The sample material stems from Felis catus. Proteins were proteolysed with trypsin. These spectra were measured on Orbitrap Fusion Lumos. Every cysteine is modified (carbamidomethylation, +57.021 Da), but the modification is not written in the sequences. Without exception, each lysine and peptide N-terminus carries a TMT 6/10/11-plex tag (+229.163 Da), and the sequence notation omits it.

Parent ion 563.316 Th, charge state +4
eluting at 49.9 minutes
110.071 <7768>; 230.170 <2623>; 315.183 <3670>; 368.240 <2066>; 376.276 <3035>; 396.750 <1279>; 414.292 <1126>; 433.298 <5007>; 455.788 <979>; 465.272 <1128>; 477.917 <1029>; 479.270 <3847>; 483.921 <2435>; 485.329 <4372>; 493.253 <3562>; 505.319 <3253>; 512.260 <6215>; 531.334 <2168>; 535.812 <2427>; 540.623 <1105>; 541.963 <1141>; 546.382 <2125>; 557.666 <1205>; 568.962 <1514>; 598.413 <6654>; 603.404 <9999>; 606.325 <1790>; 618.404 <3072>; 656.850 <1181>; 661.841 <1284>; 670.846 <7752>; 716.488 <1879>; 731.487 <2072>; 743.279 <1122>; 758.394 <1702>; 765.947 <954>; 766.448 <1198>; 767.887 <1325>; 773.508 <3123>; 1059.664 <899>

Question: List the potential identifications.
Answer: ALALHGTCTGEHGIGLGK
Probability correct: 0.99

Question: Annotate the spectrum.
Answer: 376.28 y(1)+, 433.30 y(2)+, 546.38 y(3)+, 603.40 y(4)+, 716.49 y(5)+, 773.51 y(6)+, 455.79 y(7)++, 758.39 y(13)++, 414.29 b(2)+, 485.33 b(3)+, 598.41 b(4)+, 368.24 b(5)++, 396.75 b(6)++, 606.33 b(10)++, 670.85 b(11)++, 493.25 b(12)+++, 767.89 b(13)++, 512.26 b(13)+++, 568.96 b(15)+++, 661.84 b(11)-H2O++, 110.07 imm. H, 230.17 tag ion

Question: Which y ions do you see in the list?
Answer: y1, y2, y3, y4, y5, y6, y7 and y13.

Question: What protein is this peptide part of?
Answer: D-lactate dehydrogenase (cytochrome) (LDHD, A0ABI7W2B1), residues 568 to 585.

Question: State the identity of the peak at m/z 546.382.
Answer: The ion observed at m/z 546.382 is y(3)+. It represents the last 3 residues (LGK), charge 1+.

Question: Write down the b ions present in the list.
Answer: b2, b3, b4, b5, b6, b10, b11, b12, b13 and b15.